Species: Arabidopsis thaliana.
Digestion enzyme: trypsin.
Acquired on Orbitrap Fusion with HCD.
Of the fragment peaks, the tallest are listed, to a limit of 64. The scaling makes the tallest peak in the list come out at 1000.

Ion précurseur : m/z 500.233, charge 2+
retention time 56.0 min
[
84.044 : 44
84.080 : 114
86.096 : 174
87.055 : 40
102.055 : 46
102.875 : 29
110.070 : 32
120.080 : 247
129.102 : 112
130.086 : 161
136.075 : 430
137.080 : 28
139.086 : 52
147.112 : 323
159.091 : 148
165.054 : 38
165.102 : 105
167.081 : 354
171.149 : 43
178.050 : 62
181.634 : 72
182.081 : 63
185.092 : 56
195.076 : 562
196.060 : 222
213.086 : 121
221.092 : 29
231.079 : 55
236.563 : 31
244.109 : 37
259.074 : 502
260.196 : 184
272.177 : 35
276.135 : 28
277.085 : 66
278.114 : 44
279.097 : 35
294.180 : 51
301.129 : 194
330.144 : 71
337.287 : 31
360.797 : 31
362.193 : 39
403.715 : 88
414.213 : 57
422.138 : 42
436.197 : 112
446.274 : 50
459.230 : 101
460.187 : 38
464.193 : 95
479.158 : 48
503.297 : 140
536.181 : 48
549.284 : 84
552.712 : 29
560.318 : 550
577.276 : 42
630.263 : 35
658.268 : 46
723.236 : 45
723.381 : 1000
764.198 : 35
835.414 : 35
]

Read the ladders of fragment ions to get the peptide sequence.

At charge 2+, a precursor m/z of 500.233 gives a neutral mass of 998.451 Da.

We read the y series from the C-terminus, starting from water plus a proton (19.018):
y1 147.112: +128.094 = K
y2 260.196: +113.084 = L/I
y3 446.274: +186.078 = W
y4 503.297: +57.023 = G
y5 560.318: +57.021 = G
y6 723.381: +163.063 = Y
Taking the last y ion from MH+ leaves 276.08 = a gap that could be E + M(+15.99)

These steps get as far as {276.08}YGGWLK, leaving the gaps open. I and L are not distinguished.

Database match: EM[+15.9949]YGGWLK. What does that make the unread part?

276.08 = EM[+15.9949] (calculated 276.078)
The whole peptide comes to 998.453 Da, against 998.451 measured.

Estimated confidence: near certain, 99%
Annotated peaks: imm. E-H2O at 84.044, imm. K-NH3 at 84.080, imm. L/I at 86.096, a1 at 102.055, y1-H2O at 129.102, y1-NH3 at 130.086, imm. Y at 136.075, imm. Y isotope at 137.080, y1 at 147.112, imm. W at 159.091, b2-CH4SO at 213.086, internal YG at 221.092, internal GW at 244.109, b2-H2O at 259.074, y2 at 260.196, b2 at 277.085, internal YGG at 278.114, internal GGW at 301.129, y6++ at 362.193, internal GGWL at 414.213, b3-H2O at 422.138, y3 at 446.274, internal YGGW at 464.193, b4-H2O at 479.158, y4 at 503.297, b5-H2O at 536.181, y5 at 560.318, y6 at 723.381